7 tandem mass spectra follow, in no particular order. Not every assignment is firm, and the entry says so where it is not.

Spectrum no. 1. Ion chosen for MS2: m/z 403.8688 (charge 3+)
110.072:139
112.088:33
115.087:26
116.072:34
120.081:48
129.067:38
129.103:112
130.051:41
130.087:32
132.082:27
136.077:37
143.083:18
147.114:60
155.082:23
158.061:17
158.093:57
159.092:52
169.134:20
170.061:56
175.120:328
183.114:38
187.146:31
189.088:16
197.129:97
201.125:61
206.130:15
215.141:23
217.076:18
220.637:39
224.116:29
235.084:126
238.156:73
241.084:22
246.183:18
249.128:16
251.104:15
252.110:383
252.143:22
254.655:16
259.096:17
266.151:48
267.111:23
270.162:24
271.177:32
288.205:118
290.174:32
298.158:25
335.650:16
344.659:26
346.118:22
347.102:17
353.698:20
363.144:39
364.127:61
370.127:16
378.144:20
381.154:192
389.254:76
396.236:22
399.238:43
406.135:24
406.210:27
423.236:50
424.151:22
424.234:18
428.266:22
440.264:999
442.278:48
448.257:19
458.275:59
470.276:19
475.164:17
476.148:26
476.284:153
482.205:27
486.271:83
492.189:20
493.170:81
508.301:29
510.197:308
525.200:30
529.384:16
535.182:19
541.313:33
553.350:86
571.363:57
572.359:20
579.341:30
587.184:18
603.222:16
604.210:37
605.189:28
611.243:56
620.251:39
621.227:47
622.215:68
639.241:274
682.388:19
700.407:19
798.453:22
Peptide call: NHEEEIS(-h2o)TLR
Reliability: 0.80
Peak identities:
ion	m/z
y1	175.120
y2	288.205
y3	389.254
y4	458.275
y5	571.363
y6	700.407
b2	252.110
b3	381.154
b4	510.197
b5	639.241
y1-NH3	158.093
y2-NH3	271.177
y4-H2O	440.264
y4-H2O(2+)	220.637
y5-H2O	553.350
y6-H2O	682.388
b2-NH3	235.084
b3-H2O	363.144
b3-NH3	364.127
b4-H2O	492.189
b4-NH3	493.170
b5-H2O	621.227
b5-NH3	622.215
a2	224.116
a4	482.205
a5	611.243
int(IS(-h2o))	183.114
int(TL-CO)	187.146
int(TL-H2O)	197.129
int(TL)	215.141
int(EE-H2O)	241.084
int(EE)	259.096
int(HE)	267.111
int(HEEE)	525.200
Imm-H	110.072
Imm-R-NH3	112.088

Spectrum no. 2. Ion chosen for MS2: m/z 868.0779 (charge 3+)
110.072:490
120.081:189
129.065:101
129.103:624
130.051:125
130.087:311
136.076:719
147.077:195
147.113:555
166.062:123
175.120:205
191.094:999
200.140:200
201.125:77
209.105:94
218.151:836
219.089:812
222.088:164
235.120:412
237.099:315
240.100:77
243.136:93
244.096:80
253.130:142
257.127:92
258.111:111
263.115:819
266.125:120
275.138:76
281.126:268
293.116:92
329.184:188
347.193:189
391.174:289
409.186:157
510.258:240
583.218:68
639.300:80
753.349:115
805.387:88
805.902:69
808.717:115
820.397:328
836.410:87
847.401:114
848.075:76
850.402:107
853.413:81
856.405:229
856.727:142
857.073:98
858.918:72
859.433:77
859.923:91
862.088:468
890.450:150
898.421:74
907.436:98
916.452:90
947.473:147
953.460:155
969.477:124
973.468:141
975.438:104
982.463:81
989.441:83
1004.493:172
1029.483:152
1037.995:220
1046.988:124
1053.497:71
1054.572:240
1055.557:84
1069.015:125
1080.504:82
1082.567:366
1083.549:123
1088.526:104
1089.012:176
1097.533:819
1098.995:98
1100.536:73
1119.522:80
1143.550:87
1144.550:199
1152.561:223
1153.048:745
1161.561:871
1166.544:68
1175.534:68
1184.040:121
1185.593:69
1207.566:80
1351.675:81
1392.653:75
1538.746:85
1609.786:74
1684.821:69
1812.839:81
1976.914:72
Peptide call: (ac)-THQGENNGLANSIRDSLNEYEAK
Reliability: 0.90
Mods: acetylation on the N-terminus
Cleavages seen: 16 of 22
Peak identities:
ion	m/z
y1	147.113
y2	218.151
y3	347.193
y4	510.258
y5	639.300
y6	753.349
y8	953.460
y13	1538.746
y14	1609.786
y16(2+)	890.450
y17(2+)	947.473
y18(2+)	1004.493
y19(2+)	1069.015
y20(2+)	1097.533
y21(2+)	1161.561
y22(3+)	820.397
b2	281.126
b3	409.186
b18(2+)	982.463
b19(2+)	1046.988
y1-H2O	129.103
y1-NH3	130.087
y2-H2O	200.140
y2-NH3	201.125
y3-H2O	329.184
y10-NH3	1207.566
y20-H2O(2+)	1088.526
y20-NH3(2+)	1089.012
y21-NH3(2+)	1153.048
b2-H2O	263.115
b3-H2O	391.174
b9-H2O	975.438
b18-H2O(2+)	973.468
b20-H2O(2+)	1119.522
b21-H2O(2+)	1184.040
a2	253.130
int(EN)	244.096
int(HQ)	266.125
int(EY)	293.116
Imm-H	110.072
Imm-Y	136.076

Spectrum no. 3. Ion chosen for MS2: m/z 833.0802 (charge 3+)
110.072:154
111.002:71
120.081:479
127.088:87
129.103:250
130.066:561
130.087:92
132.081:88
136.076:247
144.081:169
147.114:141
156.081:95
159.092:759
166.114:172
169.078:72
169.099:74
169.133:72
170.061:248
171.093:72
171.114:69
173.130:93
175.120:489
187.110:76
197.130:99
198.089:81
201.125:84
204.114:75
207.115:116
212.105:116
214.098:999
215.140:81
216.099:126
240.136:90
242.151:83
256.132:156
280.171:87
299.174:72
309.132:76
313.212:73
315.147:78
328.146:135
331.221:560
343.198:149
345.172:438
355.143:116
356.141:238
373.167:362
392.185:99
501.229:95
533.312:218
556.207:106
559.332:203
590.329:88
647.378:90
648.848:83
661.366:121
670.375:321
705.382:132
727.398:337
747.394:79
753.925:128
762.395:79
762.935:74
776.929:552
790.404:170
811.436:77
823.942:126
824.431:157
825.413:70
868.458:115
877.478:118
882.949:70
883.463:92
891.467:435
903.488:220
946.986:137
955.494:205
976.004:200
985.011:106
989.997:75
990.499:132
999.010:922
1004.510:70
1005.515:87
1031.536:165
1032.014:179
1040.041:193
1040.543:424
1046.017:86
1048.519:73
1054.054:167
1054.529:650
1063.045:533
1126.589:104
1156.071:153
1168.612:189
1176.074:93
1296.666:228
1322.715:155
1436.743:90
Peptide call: WWQSQNDVNPVS(fo)LQLDLDRR
Reliability: 0.80
Peak identities:
ion	m/z
y1	175.120
y2	331.221
y2(2+)	166.114
y4	559.332
y4(2+)	280.171
y11(2+)	670.375
y12(2+)	727.398
y13(2+)	776.929
y15(2+)	891.467
y16(2+)	955.494
y17(2+)	999.010
y18(2+)	1063.045
y19(2+)	1156.071
b2	373.167
b3	501.229
y2-H2O	313.212
y9-NH3	1126.589
y11-NH3	1322.715
y11-H2O(2+)	661.366
y12-NH3	1436.743
y15-NH3(2+)	882.949
y16-NH3(2+)	946.986
y17-H2O(2+)	989.997
y17-NH3(2+)	990.499
y18-NH3(2+)	1054.529
a2	345.172
int(PV-CO)	169.133
int(PV)	197.130
int(QS-H2O)	198.089
int(NP)	212.105
int(QS)	216.099
int(LQ)	242.151
int(WQ)	315.147
Imm-W	159.092

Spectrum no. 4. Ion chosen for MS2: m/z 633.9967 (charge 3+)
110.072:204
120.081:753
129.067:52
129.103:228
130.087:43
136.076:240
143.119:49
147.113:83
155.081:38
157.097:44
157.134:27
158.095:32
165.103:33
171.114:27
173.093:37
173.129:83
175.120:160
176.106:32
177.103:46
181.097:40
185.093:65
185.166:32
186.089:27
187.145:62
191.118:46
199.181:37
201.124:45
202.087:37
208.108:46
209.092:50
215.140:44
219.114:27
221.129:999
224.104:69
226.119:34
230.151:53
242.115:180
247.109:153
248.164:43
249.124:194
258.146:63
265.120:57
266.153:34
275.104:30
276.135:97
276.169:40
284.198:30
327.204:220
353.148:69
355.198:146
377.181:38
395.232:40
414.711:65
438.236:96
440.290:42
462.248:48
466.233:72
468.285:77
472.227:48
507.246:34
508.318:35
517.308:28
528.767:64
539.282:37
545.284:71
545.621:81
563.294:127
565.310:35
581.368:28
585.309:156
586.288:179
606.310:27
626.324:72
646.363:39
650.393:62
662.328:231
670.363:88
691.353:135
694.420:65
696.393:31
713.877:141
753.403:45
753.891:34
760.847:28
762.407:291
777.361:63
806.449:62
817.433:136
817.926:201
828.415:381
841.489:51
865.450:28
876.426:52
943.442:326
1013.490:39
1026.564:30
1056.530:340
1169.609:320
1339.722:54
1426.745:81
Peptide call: TFQPSGILLDHQTWTR
Reliability: 0.99
Mods: none
Cleavages seen: 13 of 15
Peak identities:
ion	m/z
y1	175.120
y2	276.169
y3	462.248
y4	563.294
y5	691.353
y6	828.415
y6(2+)	414.711
y7	943.442
y7(2+)	472.227
y8	1056.530
y8(2+)	528.767
y9	1169.609
y9(2+)	585.309
y11	1339.722
y11(2+)	670.363
y12	1426.745
y12(2+)	713.877
y13(2+)	762.407
b2	249.124
b3	377.181
y1-NH3	158.095
y4-H2O	545.284
y13-H2O(2+)	753.403
y13-NH3(2+)	753.891
y14-H2O(2+)	817.433
y14-NH3(2+)	817.926
a2	221.129
int(GI-CO)	143.119
int(PS-CO)	157.097
int(GI)	171.114
int(PS)	185.093
int(PSG-H2O)	224.104
int(QP)	226.119
int(PSG)	242.115
int(SGI)	258.146
int(FQ)	276.135
int(GIL)	284.198
int(PSGI)	355.198
int(PSGIL)	468.285
int(PSGILL)	581.368
Imm-H	110.072
Imm-F	120.081

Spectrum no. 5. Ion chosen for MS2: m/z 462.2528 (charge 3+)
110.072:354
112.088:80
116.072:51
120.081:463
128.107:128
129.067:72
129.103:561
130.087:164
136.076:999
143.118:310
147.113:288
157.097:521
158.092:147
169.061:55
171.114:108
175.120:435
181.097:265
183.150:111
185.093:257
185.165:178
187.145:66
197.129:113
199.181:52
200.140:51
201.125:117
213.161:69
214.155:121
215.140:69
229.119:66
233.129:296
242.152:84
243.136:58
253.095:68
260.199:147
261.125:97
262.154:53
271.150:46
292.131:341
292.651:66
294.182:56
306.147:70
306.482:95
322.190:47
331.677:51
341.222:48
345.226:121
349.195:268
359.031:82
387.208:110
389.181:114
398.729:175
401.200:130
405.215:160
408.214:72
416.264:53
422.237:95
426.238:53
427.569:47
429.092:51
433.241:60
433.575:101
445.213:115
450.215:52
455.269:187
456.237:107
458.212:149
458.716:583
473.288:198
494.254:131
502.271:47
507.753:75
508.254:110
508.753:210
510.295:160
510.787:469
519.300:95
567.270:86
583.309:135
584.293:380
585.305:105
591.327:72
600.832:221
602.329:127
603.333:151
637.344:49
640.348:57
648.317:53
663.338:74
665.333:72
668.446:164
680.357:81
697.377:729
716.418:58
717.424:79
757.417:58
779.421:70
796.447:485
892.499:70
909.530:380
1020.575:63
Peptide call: SPYQLVLQH(cam)SR
Reliability: 0.75
Peak identities:
ion	m/z
y1	175.120
y2	262.154
y3	456.237
y4	584.293
y4(2+)	292.651
y5	697.377
y5(2+)	349.195
y6	796.447
y6(2+)	398.729
y7	909.530
y7(2+)	455.269
y8(2+)	519.300
y9(2+)	600.832
y10(3+)	433.241
b2	185.093
y1-NH3	158.092
y4-NH3	567.270
y5-NH3	680.357
y6-NH3	779.421
y7-NH3	892.499
y8-NH3	1020.575
y8-H2O(2+)	510.295
y8-NH3(2+)	510.787
y10-H2O(2+)	640.348
b4-H2O	458.212
a2	157.097
int(LV-CO)	185.165
int(LV)	213.161
int(QL-CO)	214.155
int(PY-CO)	233.129
int(QL)	242.152
int(PY)	261.125
int(YQ)	292.131
int(QLV)	341.222
int(PYQ)	389.181
int(YQL)	405.215
int(PYQL)	502.271
Imm-H	110.072
Imm-R-NH3	112.088
Imm-Y	136.076

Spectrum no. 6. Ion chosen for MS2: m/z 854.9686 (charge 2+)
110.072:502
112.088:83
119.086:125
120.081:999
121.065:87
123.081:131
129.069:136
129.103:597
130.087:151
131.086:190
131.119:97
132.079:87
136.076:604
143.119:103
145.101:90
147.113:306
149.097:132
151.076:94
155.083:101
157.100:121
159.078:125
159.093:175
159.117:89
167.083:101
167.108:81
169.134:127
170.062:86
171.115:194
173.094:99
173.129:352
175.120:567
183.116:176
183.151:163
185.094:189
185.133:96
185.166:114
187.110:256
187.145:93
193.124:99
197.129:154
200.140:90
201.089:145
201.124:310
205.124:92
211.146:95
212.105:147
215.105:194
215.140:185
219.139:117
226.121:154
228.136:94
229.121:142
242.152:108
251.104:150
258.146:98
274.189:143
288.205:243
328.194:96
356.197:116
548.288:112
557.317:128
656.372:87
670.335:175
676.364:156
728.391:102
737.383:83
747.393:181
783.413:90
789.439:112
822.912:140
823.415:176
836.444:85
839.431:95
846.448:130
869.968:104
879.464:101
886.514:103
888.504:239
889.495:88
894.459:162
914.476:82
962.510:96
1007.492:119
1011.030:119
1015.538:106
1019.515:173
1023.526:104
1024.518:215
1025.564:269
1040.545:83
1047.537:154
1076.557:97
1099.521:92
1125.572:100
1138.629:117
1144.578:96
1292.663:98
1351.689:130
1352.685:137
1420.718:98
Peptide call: DVLNQLHVQLMELR isolated at M+1
Reliability: 0.99
Mods: none
Cleavages seen: 9 of 13
Peak identities:
ion	m/z
y1	175.120
y2	288.205
y4	548.288
y6	789.439
y7	888.504
y8	1025.564
y9	1138.629
b2	215.105
b3	328.194
b12	1420.718
a2	187.110
Imm-H	110.072
Imm-R-NH3	112.088

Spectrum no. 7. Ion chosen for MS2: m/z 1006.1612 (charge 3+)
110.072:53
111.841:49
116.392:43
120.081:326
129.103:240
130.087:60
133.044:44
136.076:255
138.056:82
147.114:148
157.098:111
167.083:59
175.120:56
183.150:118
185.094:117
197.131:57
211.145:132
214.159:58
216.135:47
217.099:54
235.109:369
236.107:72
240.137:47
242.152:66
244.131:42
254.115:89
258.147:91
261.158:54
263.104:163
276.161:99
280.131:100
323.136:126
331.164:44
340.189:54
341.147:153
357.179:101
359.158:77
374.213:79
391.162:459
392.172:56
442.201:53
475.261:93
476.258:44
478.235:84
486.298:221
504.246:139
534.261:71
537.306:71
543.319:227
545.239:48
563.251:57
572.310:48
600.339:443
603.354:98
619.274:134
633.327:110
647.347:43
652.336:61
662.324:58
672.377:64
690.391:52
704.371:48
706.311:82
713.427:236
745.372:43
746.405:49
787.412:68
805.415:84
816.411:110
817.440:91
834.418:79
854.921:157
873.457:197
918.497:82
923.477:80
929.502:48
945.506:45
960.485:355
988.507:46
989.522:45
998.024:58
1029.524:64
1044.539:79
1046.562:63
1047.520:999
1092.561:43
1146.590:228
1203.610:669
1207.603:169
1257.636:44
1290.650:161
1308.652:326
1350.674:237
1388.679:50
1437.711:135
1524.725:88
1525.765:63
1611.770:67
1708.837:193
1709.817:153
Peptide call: N(deam)FQLDSKPLYTPSSSFGVSSC(cam)LGGPLEK
Reliability: 0.95
Mods: deamidation on N1 and carbamidomethylation on C21
Cleavages seen: 22 of 27
Peak identities:
ion	m/z
y1	147.114
y4	486.298
y5	543.319
y6	600.339
y7	713.427
y8	873.457
y9	960.485
y10	1047.520
y11	1146.590
y12	1203.610
y13	1350.674
y14	1437.711
y15	1524.725
y16	1611.770
y17	1708.837
y17(2+)	854.921
b2	263.104
b3	391.162
b4	504.246
b5	619.274
b6	706.311
b9	1044.539
b10	1207.603
b11	1308.652
y1-H2O	129.103
y1-NH3	130.087
y2-H2O	258.147
b11-H2O	1290.650
b12-NH3	1388.679
a2	235.109
int(GV)	157.098
int(PS-H2O)	167.083
int(PL-CO)	183.150
int(PS)	185.094
int(PL)	211.145
int(SK)	216.135
int(QL)	242.152
int(GVS)	244.131
int(DSK)	331.164
int(PLE)	340.189
int(QLD)	357.179
int(PSSS)	359.158
int(PLYT)	475.261
int(PSSSFG)	563.251
int(PLYTP)	572.310
Imm-F	120.081
Imm-C(cam)	133.044
Imm-Y	136.076

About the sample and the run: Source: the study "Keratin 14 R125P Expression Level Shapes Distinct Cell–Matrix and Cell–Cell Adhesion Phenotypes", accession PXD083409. Taxonomy: Homo sapiens. The peptides result from digestion with trypsin. The mass spectrometer was Q Exactive HF.